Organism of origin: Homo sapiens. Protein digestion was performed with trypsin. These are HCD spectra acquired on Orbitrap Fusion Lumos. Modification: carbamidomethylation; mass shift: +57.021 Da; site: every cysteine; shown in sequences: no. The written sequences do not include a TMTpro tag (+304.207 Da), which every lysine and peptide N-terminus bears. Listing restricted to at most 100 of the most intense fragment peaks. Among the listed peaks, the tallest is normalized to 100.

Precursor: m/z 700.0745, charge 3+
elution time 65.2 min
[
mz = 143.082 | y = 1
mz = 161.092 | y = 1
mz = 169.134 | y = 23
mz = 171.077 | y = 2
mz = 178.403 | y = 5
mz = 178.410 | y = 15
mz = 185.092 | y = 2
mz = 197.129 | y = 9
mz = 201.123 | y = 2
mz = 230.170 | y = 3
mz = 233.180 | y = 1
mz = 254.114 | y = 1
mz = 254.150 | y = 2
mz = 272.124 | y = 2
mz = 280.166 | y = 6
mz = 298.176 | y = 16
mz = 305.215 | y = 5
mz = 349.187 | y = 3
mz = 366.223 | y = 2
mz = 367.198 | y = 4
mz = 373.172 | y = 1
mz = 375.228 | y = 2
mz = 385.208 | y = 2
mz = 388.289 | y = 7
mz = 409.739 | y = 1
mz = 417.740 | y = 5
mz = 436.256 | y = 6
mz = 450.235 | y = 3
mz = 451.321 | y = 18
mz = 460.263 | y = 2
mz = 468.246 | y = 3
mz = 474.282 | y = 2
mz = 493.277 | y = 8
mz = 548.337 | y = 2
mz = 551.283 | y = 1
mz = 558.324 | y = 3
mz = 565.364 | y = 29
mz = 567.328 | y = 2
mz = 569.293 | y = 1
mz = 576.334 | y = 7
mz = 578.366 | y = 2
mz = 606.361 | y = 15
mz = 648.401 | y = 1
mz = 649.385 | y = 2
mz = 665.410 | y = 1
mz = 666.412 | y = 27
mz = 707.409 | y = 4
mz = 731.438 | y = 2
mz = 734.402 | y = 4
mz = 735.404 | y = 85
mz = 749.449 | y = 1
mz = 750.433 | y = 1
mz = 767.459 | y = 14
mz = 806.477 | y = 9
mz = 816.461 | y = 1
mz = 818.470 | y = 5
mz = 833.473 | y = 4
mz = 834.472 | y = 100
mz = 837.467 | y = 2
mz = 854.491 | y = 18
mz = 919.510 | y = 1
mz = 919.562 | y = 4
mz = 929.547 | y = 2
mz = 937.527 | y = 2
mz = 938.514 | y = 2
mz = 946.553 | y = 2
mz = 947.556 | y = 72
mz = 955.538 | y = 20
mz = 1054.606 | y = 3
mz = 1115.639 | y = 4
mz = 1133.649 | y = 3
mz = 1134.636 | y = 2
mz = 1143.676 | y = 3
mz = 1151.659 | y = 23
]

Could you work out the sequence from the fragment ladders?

Precursor m/z 700.0745, charge 3+, neutral mass 2097.202 Da.

y series, C-terminal end first, starting from the mass of water plus a proton (19.018):
y1 451.321: +432.303 = K(+304.21)
y2 565.364: +114.043 = N
y3 666.412: +101.048 = T
y4 767.459: +101.047 = T
y5 854.491: +87.032 = S
y6 955.538: +101.047 = T
y7 1054.606: +99.068 = V
y8 1151.659: +97.053 = P
Step from the last y ion to MH+: 946.55 = a gap that this step does not resolve

Reading from the N-terminal end, the b series starts at a proton (1.007):
b1 436.256: +435.249 = M with the terminal +304.21
b2 493.277: +57.021 = G
b3 606.361: +113.084 = L/I
b4 735.404: +129.043 = E
b5 834.472: +99.068 = V
b6 947.556: +113.084 = L/I
b8 1143.676: +196.120 = possibly P + V

The sequence assigned to this spectrum is MGLEVIPVTSTTNK, and its computed mass is 2097.200 Da. The masses do not tell L from I, so that choice is not read from the ladders.

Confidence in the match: 0.99
Fragment assignments:
y1 451.321
y2 565.364
y3 666.412
y4 767.459
y5 854.491
y6 955.538
y7 1054.606
y8 1151.659
y8^2+ 576.334
b1 436.256
b2 493.277
b3 606.361
b4 735.404
b5 834.472
b6 947.556
b8 1143.676
y2-NH3 548.337
y3-H2O 648.401
y3-NH3 649.385
y4-H2O 749.449
y4-NH3 750.433
y4-H2O^2+ 375.228
y5-NH3 837.467
y6-H2O 937.527
y6-NH3 938.514
y8-H2O 1133.649
y8-NH3 1134.636
y8-H2O^2+ 567.328
b5-H2O 816.461
b6-H2O 929.547
a3 578.366
a4 707.409
a5 806.477
a6 919.562
internal PV-CO 169.134
internal PV 197.129
internal VT 201.123
internal PVT-H2O 280.166
internal PVT 298.176
internal PVTS 385.208
tag ion 305.215